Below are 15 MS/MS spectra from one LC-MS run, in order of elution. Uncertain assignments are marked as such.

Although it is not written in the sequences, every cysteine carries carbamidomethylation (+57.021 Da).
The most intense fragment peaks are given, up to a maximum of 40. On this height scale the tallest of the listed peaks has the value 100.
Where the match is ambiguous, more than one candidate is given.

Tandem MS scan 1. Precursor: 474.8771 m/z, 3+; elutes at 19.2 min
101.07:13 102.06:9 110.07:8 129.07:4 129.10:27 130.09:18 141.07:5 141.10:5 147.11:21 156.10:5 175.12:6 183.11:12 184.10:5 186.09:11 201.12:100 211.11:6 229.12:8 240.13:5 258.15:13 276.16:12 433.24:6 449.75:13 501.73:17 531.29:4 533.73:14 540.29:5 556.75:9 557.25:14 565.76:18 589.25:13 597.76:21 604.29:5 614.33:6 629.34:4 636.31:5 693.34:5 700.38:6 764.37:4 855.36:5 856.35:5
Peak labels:
  101.07 immonium Q
  102.06 immonium E
  129.10 y1-H2O
  130.09 y1-NH3
  147.11 y1
  186.09 internal QG
  201.12 a2
  211.11 b2-H2O
  229.12 b2
  258.15 y2-H2O
  276.16 y2
  501.73 y9-CH4SO²⁺
  533.73 y9²⁺
  565.76 y10-CH4SO²⁺
  589.25 y10-NH3²⁺
  597.76 y10²⁺
Sequence: DLQGRDEM(+15.99)GEEK [probable, 90%]
PTMs: oxidation on M8
Formula: C55H91N17O25S
Share of listed intensity explained: 68%
Species: Sparus aurata
Order not shown by the fragments: D1-L2, G4-E10

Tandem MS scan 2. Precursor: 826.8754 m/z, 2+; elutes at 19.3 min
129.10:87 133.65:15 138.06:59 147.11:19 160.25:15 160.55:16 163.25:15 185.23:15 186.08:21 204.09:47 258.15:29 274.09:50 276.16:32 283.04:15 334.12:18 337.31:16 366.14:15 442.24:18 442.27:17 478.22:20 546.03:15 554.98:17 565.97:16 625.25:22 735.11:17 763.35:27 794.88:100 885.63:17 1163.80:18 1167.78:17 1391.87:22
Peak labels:
  129.10 y1-H2O
  147.11 y1
  258.15 y2-H2O
  276.16 y2
  478.22 y4
  625.25 y5
  794.88 precursor-CH4SO²⁺
Sequence: KLDENSNVQM(+15.99)SDEK [probable, 90%]
PTMs: oxidation on M10
Formula: C65H109N19O29S
Share of listed intensity explained: 37%
Species: Sparus aurata
Order not shown by the fragments: K1-Q9, S11-D12

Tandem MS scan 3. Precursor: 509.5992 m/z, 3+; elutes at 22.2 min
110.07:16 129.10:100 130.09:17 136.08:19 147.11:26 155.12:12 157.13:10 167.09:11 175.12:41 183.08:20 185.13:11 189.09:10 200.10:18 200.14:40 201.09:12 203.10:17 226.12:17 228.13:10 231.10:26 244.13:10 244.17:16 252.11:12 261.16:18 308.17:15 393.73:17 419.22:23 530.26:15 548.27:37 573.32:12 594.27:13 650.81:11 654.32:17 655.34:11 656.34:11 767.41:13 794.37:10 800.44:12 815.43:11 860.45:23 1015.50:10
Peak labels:
  129.10 y1-H2O
  130.09 y1-NH3
  147.11 y1
  183.08 b2-NH3
  200.10 b2
  244.17 y2
  308.17 y5²⁺
  655.34 y12-H2O²⁺
  815.43 y7
  1015.50 y9
Sequence: AQQLAAEAEQDKPK [probable, 90%]
PTMs: none
Formula: C64H107N19O24
Share of listed intensity explained: 33%
Species: Sparus aurata
Order not shown by the fragments: A1-Q2, Q3-A5, A6-E7, A8-E9, Q10-K12

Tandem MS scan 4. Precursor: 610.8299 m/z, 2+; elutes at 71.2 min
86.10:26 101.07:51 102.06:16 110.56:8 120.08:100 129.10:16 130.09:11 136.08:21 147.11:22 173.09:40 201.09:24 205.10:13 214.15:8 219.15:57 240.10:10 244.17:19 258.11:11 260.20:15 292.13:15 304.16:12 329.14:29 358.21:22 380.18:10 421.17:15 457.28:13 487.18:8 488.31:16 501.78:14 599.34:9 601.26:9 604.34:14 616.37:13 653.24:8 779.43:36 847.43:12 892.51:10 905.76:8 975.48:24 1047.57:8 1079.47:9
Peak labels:
  86.10 immonium L/I
  101.07 immonium Q
  102.06 immonium E
  129.10 y1-H2O
  130.09 y1-NH3
  136.08 immonium Y
  147.11 y1
  173.09 a2
  201.09 b2
  260.20 y2
  329.14 b3
  421.17 internal YQE
  488.31 y4
  501.78 y8-H2O²⁺
  599.34 y5-NH3
  616.37 y5
  779.43 y6
  892.51 y7
Sequence: AEQIYQEVLK [confident, 99%]
PTMs: none
Formula: C55H89N13O18
Share of listed intensity explained: 49%
Species: Sparus aurata
Order not shown by the fragments: A1-E2, E7-V8
Likely also present: VFGANEFVNPK, 2+, precursor 611.32. Ions: y2 244.17, b3 304.16, y3 358.21, y4 457.28, y5 604.34, y7 847.43, y9 975.48

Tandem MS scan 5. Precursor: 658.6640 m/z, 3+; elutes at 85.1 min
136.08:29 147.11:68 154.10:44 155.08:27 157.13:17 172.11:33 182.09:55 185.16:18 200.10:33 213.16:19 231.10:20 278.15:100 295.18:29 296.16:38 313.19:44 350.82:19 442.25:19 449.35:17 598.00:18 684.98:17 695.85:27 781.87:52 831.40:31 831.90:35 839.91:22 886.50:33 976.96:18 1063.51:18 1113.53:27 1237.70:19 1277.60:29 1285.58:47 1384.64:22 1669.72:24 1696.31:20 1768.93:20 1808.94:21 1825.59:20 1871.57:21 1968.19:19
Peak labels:
  147.11 y1
  155.08 internal PG
  172.11 a2
  182.09 b2-H2O
  185.16 internal LV-CO
  200.10 b2
  213.16 internal LV
  278.15 y2
  295.18 b3-H2O
  296.16 b3-NH3
  313.19 b3
  695.85 y12²⁺
  781.87 y14²⁺
  831.40 y15²⁺
  831.90 y15²⁺+i
  839.91 b16-H2O²⁺
  1277.60 y11
Sequence: QALVGDINTDRPGMLDMK [probable, 90%]
PTMs: none
Formula: C82H140N24O28S2
Share of listed intensity explained: 55%
Species: Sparus aurata
Order not shown by the fragments: Q1-A2, G5-D6, N8-D16

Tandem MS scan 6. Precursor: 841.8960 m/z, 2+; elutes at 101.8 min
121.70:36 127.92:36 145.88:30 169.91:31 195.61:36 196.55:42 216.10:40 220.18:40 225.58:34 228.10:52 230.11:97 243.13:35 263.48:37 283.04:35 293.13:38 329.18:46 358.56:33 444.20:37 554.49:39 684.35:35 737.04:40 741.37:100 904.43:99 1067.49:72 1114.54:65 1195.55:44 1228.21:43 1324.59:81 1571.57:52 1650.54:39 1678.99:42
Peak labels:
  228.10 b3-H2O
  444.20 y8-NH3²⁺
  684.35 y6
  741.37 y7
  904.43 y8
  1067.49 y9
  1195.55 y10
  1324.59 y11
Sequence: ASSIEQYYGYAGAFR [probable, 90%]
PTMs: none
Formula: C77H107N19O24
Share of listed intensity explained: 35%
Order not shown by the fragments: A1-I4, Y10-R15

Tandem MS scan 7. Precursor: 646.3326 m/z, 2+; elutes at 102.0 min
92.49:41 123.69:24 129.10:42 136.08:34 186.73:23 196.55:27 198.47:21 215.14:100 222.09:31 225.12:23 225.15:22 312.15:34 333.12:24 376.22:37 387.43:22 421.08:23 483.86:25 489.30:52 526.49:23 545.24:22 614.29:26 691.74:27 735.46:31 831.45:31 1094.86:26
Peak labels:
  129.10 y1-H2O
  215.14 a2
  225.12 b2-H2O
  312.15 b3-H2O
  333.12 internal SMN
  376.22 y4
  489.30 y5
  831.45 y8
Sequence: EISMNDIISAAK [probable, 90%]
PTMs: none
Formula: C54H94N14O20S
Share of listed intensity explained: 43%
Species: Sparus aurata
Order not shown by the fragments: E1-M4, N5-I7, S9-K12

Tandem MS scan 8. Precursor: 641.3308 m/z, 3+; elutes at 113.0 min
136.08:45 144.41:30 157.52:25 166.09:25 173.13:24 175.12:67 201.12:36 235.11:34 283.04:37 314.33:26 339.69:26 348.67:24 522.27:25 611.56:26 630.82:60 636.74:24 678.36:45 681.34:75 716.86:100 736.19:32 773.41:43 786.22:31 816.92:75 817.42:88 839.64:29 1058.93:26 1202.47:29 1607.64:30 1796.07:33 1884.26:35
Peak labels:
  173.13 internal SL-CO
  175.12 y1
  201.12 internal SL
  235.11 internal FS
  339.69 y5²⁺
  630.82 y10²⁺
  678.36 y5
  681.34 y11²⁺
  716.86 y12²⁺
  773.41 y13²⁺
  816.92 y14²⁺
  817.42 y14²⁺+i
Sequence: AAFSLATPEQIDEAFRR [probable, 90%]
PTMs: none
Formula: C85H132N24O27
Share of listed intensity explained: 56%
Species: Sparus aurata
Order not shown by the fragments: A1-F3, P8-D12, E13-R16

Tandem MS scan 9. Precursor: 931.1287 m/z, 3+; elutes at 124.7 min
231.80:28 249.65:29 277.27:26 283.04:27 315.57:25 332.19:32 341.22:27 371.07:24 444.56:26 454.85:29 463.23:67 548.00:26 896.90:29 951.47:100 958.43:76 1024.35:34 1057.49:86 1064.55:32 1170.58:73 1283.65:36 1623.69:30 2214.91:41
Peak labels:
  332.19 y3
  463.23 y4
  951.47 y9
  958.43 b8
  1057.49 b9
  1064.55 y10
  1170.58 b10
  1283.65 b11
Sequence: DISYHNEVVIISNDQIGGFQVMQGK [probable, 90%]
PTMs: none
Formula: C122H191N33O40S
Share of listed intensity explained: 56%
Species: Sparus aurata
Order not shown by the fragments: D1-V8, S12-Q15, G17-V21, Q23-K25

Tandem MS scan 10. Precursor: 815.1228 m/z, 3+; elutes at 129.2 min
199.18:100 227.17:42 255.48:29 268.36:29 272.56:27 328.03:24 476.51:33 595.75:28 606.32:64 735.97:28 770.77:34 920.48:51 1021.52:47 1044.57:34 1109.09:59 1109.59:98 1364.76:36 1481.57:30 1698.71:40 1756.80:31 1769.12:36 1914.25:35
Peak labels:
  199.18 a2
  227.17 b2
  606.32 y6
  920.48 y9
  1021.52 y10
  1044.57 y20²⁺
  1109.09 y21²⁺
  1109.59 y21²⁺+i
Sequence: LIEAVTNLRDIALTSVQSSVSAR [possible, 60%]

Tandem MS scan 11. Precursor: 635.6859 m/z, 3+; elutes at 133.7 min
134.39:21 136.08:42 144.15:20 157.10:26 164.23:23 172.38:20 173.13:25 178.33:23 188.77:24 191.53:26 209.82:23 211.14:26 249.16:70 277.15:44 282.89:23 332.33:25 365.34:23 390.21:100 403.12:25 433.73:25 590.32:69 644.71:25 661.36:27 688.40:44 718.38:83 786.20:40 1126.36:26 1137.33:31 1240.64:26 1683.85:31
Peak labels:
  136.08 immonium Y
  249.16 a2
  277.15 b2
  390.21 y3
  590.32 y5
  688.40 b7
  718.38 y6
Sequence: LYIGLAGLATDVQTVSQR [probable, 90%]
PTMs: none
Formula: C84H141N23O27
Share of listed intensity explained: 43%
Species: Sparus aurata
Order not shown by the fragments: L1-Y2, I3-G7, L8-V12, T14-V15, S16-R18

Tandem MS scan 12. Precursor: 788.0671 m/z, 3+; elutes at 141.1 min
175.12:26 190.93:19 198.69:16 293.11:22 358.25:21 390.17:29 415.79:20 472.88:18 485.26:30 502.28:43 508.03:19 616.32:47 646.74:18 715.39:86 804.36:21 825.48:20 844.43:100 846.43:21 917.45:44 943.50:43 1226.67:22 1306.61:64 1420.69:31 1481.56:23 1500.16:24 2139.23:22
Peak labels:
  175.12 y1
  293.11 internal YE
  390.17 internal PYE
  485.26 y4-NH3
  502.28 y4
  616.32 y5
  715.39 y6
  804.36 b7
  844.43 y7
  917.45 b8
  943.50 y8
  1306.61 b11
Sequence: AFLDYHGLPYEIVEVNPVMR [probable, 90%]
PTMs: none
Formula: C110H164N26O30S
Share of listed intensity explained: 65%
Species: Sparus aurata
Order not shown by the fragments: A1-G7, P9-E11, P17-M19

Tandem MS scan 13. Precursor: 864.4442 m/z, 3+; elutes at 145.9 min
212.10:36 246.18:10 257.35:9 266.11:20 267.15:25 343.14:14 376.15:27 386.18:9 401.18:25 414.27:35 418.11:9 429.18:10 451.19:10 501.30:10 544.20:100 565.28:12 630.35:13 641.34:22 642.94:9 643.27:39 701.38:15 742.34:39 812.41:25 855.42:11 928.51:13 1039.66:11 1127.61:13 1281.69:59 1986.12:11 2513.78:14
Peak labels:
  212.10 internal PGG
  246.18 y2
  266.11 b3
  343.14 internal PGGM
  376.15 internal PYD
  401.18 a4
  414.27 y4
  429.18 b4
  501.30 y5
  544.20 b5
  630.35 y6
  641.34 y13²⁺
  643.27 b6
  701.38 y7
  742.34 b7
  812.41 y17²⁺
  855.42 b8
  928.51 y9
  1127.61 y11
  1281.69 y13
Sequence: (-17.03)-QGPYDVVLLPGGMPGAQNLAESPAVK [confident, 99%]
PTMs: cyclisation to pyroglutamate on the N-terminus
Formula: C116H183N29O36S
Share of listed intensity explained: 82%
Species: Sparus aurata
Order not shown by the fragments: Q1-P3, P10-M13, P14-G15, A16-Q17, N18-L19, P23-A24, V25-K26

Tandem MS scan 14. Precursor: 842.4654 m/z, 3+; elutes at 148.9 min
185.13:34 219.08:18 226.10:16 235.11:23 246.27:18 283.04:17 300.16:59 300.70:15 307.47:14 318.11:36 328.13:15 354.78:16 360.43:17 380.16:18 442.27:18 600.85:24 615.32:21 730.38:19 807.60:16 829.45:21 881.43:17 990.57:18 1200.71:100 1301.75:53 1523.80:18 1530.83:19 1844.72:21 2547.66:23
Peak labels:
  185.13 b2
  219.08 internal SM
  235.11 internal SF
  300.16 b3
  318.11 internal DMA
  600.85 y11²⁺
  615.32 b6
  990.57 y9
  1200.71 y11
  1301.75 y12
Sequence: ALDMALLYSFVTPLTSMVVTKPK [probable, 90%]
PTMs: none
Formula: C117H193N25O32S2
Share of listed intensity explained: 55%
Species: Sparus aurata
Order not shown by the fragments: A1-L2, M4-L6, L7-V11, P13-L14, T15-K23

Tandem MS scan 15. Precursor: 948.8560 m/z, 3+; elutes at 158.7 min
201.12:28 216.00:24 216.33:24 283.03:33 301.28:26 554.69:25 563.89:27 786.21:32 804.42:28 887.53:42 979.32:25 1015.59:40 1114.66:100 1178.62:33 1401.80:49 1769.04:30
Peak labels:
  201.12 b2
  887.53 y8
  1015.59 y9
  1114.66 y10
  1401.80 y13
Sequence: SLEALSEEIVSTAISTVVQNTLSALLR [possible, 60%]

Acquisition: Organism(s): Sparus aurata. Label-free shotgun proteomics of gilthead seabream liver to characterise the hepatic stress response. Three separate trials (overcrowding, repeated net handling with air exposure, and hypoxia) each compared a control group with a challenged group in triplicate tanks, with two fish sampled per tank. The sample: material: liver; trial: overcrowding; time: 54 days. Proteolytic enzyme: trypsin. Measurements were performed with Q Exactive as the instrument.